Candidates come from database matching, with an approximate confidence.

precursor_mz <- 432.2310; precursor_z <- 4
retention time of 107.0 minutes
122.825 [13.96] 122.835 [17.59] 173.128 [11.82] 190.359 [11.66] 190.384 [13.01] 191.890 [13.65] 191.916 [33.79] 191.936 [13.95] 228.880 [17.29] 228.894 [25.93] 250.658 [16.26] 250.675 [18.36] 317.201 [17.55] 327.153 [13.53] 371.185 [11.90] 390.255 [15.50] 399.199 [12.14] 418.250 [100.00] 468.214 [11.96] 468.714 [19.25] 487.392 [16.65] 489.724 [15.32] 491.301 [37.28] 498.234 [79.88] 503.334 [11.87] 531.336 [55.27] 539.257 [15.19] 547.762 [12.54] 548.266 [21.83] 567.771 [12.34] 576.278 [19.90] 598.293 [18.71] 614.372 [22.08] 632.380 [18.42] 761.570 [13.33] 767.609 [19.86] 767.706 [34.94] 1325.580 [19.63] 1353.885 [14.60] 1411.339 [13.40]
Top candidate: [TMT6plex]-STITVGLGDALQQR plus a calcium ion in place of two protons (+37.947 Da), site not determined (very low)
Precursor neutral mass: 1724.895 Da
Matched peaks: b1 317.201; a2 390.255; b2 418.250; y9-NH3^2+ 489.724; y9^2+ 498.234; a3 503.334; b3 531.336; y10-NH3^2+ 539.257; y10^2+ 547.762; y11^2+ 598.293; b4-H2O 614.372; b4 632.380

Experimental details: The sample comes from Lacticaseibacillus rhamnosus. Conditions of this sample: strain: BS-Pro-8 (KCTC 15876BP); material: bacterial vesicles (extracellular vesicles and cell-derived vesicles, pooled); method: TMT 6-plex, nano-LC C18, Orbitrap Exploris 480; tmt channels: extracellular vesicles and cell-derived vesicles. Proteolytic enzyme: trypsin. Fragmentation = HCD.